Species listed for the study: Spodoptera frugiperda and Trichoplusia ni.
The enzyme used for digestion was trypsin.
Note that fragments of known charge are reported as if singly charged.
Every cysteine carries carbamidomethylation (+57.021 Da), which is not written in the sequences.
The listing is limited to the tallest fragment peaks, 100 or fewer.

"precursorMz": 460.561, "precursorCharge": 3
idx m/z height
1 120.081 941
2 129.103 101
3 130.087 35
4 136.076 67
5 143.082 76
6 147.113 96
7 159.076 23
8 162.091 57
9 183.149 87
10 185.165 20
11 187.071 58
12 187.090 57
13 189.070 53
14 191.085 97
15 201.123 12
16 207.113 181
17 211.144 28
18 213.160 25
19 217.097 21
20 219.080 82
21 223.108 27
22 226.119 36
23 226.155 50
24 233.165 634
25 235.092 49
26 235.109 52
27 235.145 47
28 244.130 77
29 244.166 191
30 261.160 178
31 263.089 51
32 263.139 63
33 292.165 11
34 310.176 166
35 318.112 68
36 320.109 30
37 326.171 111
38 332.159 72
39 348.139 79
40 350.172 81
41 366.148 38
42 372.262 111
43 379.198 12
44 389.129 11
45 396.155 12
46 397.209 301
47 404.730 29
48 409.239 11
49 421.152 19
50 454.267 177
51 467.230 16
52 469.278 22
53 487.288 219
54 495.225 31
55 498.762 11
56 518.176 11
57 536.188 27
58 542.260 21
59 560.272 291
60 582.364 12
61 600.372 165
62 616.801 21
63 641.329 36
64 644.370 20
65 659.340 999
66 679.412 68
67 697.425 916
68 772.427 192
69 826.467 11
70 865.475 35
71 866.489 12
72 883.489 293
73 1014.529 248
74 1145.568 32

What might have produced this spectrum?
FSMMGEPIDKPK
How sure: high, 99%

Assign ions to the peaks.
{"120.081": "immonium F", "129.103": "y1-H2O", "130.087": "y1-NH3", "147.113": "y1", "159.076": "int GE-CO", "183.149": "int PI-CO", "187.071": "int GE", "189.070": "int MG", "191.085": "int SM-CO", "207.113": "a2", "211.144": "int PI", "217.097": "b2-H2O", "219.080": "int SM", "226.155": "y2-H2O", "235.092": "int MM-CO", "235.109": "b2", "235.145": "y4-H2O^2+", "244.130": "int DK", "244.166": "y2", "263.089": "int MM", "318.112": "int MGE", "320.109": "int MMG", "326.171": "int PID", "348.139": "b3-H2O", "366.148": "b3", "372.262": "y3", "397.209": "int GEPI", "404.730": "y7-H2O^2+", "454.267": "int PIDK", "469.278": "y4-H2O", "487.288": "y4", "498.762": "y9-H2O^2+", "582.364": "y5-H2O", "600.372": "y5", "616.801": "y11^2+", "679.412": "y6-H2O", "697.425": "y6", "826.467": "y7", "865.475": "y8-H2O", "883.489": "y8", "1014.529": "y9", "1145.568": "y10"}

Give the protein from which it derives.
tRNA-t(6)A37 methylthiotransferase (LOC118272315, A0A2H1VNN1, Spodoptera frugiperda), residues 484 to 495 (not unique: other genes encoding it, 1).

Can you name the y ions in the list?
y1, y2, y3, y4, y5, y6, y7, y8, y9, y10 and y11.

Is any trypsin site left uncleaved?
No missed sites.